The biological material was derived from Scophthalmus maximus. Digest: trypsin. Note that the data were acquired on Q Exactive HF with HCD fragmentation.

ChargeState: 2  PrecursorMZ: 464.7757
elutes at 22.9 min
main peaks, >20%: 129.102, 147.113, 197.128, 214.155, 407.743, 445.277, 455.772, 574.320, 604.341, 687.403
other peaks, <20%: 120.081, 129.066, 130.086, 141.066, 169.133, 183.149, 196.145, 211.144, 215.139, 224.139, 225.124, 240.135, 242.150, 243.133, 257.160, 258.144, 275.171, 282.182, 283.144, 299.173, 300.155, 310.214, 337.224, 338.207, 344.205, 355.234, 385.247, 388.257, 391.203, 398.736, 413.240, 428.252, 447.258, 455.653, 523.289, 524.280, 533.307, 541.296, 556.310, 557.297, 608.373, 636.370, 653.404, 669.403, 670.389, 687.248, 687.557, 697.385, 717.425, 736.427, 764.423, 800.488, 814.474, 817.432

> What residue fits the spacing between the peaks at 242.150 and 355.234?
It works out to 113.084, which fits leucine or isoleucine (L/I) (residue mass 113.084).

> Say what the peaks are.
y1 +K = 147.113; y2 +Q = 275.171; y3 +L = 388.257; y4 +G = 445.277; y5 +E = 574.320; y6 +L = 687.403; y6++ = 344.205; y7 +L = 800.488; b2 +QL = 242.150; b3 +L = 355.234; b5 +EG = 541.296; y1-H2O = 129.102; y1-NH3 = 130.086; y2-H2O = 257.160; y2-NH3 = 258.144; y4-NH3 = 428.252; y5-H2O = 556.310; y5-NH3 = 557.297; b2-H2O = 224.139; b2-NH3 = 225.124; b3-H2O = 337.224; b3-NH3 = 338.207; b5-H2O = 523.289; b6-H2O = 636.370; b7-H2O = 764.423; a2 = 214.155; precursor-H2O++ = 455.772; int LE-CO = 215.139; int LE = 243.133; int GLQ = 299.173; int LEG = 300.155; int LLEG = 413.240

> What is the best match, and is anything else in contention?
QLLEGLQK (prob. 99%)
Probable second peptide in the scan: IPIATSGIR [z=2] - b2 = 211.144; y5 = 533.307; y6 = 604.341; y7 = 717.425; y8 = 814.474